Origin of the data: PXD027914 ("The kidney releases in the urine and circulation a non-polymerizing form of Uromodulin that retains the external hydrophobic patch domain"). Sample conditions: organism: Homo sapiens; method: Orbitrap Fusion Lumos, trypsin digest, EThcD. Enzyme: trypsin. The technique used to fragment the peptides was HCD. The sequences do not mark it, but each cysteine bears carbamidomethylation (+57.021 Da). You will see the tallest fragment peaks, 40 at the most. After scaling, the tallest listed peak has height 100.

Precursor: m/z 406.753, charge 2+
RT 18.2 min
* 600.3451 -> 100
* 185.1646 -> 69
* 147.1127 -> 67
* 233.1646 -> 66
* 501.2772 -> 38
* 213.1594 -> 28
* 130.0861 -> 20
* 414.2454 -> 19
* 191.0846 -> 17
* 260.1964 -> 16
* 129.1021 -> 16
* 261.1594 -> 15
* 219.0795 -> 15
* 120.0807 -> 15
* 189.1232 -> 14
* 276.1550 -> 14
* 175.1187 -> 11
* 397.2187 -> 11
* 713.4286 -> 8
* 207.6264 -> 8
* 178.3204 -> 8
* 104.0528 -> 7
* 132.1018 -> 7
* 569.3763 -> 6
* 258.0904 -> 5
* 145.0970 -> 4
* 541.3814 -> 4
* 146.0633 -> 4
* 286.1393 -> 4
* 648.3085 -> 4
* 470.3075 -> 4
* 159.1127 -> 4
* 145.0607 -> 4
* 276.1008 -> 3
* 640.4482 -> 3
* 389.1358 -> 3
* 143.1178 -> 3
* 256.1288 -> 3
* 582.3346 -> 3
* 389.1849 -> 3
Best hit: VIVSPAAR, 0.99
Modified residues: none | Elemental formula: C36H65N11O10 | Calculated mass: 811.4916 Da | Intensity explained: 46% | Bond coverage: 5 of 7 | Measured neutral mass: 811.491 Da | Order not shown by the fragments: P5-A7
Identified fragments: 175.1187: y1, 185.1646: a2, 207.6264: y4++, 213.1594: b2, 256.1288: int SPA, 397.2187: y4-NH3, 414.2454: y4, 501.2772: y5, 582.3346: y6-H2O, 600.3451: y6, 713.4286: y7